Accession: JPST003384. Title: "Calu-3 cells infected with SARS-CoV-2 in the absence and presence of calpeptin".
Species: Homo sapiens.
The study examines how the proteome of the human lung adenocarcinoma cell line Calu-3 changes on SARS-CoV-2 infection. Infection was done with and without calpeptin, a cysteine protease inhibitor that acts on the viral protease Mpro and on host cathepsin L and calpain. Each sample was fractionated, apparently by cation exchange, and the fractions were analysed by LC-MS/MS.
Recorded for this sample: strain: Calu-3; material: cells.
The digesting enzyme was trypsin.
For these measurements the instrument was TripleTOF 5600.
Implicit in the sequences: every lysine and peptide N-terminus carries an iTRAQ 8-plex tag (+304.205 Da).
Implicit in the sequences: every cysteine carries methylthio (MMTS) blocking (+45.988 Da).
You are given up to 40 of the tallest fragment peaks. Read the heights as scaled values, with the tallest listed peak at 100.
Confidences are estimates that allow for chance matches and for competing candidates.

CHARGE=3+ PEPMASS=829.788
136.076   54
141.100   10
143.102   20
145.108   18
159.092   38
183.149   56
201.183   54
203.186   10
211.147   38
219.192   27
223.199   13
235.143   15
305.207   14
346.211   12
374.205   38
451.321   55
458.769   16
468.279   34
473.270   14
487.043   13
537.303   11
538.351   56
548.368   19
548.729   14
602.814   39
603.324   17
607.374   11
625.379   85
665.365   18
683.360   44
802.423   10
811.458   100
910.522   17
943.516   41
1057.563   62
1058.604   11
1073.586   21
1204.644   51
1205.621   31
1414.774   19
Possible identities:
1. YSQFINFPIYVWSSK - 99%
Modified residues: only the fixed ones | Calculated mass: 2486.3459 Da | Intensity explained: 62% | Bonds covered: 11 of 14 | Species: Homo sapiens | Neutral mass: 2486.342 Da
Interpreted peaks: 451.321 -> y(1) +K; 538.351 -> y(2) +S; 625.379 -> y(3) +S; 811.458 -> y(4) +W; 910.522 -> y(5) +V; 1073.586 -> y(6) +Y; 537.303 -> y(6)²⁺; 468.279 -> b(1) +Y; 683.360 -> b(3) +SQ; 943.516 -> b(5) +FI; 1057.563 -> b(6) +N; 1204.644 -> b(7) +F; 1414.774 -> b(9) +PI; 607.374 -> y(3)-H2O; 665.365 -> b(3)-H2O; 374.205 -> int PIY; 136.076 -> imm(Y); 159.092 -> imm(W)